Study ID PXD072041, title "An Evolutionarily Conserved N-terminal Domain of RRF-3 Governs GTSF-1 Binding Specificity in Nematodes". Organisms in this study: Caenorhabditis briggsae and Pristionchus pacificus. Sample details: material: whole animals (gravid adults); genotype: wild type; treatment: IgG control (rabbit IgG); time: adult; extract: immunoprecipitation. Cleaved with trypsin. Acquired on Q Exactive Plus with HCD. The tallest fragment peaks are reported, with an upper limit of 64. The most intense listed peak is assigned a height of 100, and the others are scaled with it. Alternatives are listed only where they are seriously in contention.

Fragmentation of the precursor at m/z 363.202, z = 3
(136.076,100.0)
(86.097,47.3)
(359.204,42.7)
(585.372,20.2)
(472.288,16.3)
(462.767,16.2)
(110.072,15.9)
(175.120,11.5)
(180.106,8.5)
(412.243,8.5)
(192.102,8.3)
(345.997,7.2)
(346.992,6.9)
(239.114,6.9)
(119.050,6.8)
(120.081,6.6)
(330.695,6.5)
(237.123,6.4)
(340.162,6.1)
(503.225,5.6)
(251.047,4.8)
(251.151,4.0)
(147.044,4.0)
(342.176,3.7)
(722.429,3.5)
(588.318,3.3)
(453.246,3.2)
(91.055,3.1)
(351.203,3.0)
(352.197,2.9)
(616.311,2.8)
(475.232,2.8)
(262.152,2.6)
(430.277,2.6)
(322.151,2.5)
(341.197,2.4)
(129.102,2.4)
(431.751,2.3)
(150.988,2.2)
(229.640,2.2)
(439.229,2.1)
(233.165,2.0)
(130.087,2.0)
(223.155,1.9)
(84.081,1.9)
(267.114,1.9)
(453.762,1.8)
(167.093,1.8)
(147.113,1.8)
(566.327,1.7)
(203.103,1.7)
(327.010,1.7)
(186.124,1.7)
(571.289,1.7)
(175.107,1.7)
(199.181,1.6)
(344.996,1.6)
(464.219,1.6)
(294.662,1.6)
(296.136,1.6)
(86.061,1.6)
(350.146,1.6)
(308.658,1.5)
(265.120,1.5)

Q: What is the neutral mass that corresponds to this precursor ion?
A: 1086.584 Da, found by subtracting 1.00728 from the m/z and multiplying the difference by 3.

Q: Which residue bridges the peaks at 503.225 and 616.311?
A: The observed gap, 113.086, agrees with the residue mass of leucine or isoleucine (L/I), 113.084.

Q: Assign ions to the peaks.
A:
175.12,y1 +R
262.15,y2 +S
359.20,y3 +P
180.11,y3^2
472.29,y4 +L
585.37,y5 +L
722.43,y6 +H
412.24,y7^2 +T
462.77,y8^2 +T
265.12,b2 +YT
503.23,b4 +TH
616.31,b5 +L
308.66,b5^2
341.20,y3-H2O
342.18,y3-NH3
453.76,y8-H2O^2
237.12,a2
475.23,a4
588.32,a5
175.11,internal TT-CO
203.10,internal TT
223.16,internal HL-CO
239.11,internal TH
251.15,internal HL
322.15,internal TTH-H2O
340.16,internal TTH
352.20,internal THL
453.25,internal TTHL
86.10,imm(L/I)
110.07,imm(H)
136.08,imm(Y)

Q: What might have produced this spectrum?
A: YTTHLLPSR [99%]

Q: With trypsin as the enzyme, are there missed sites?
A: No, none.

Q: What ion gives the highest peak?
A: m/z 136.076, ion imm(Y), the immonium ion of tyrosine.

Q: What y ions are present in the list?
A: y1, y2, y3, y4, y5, y6, y7 and y8.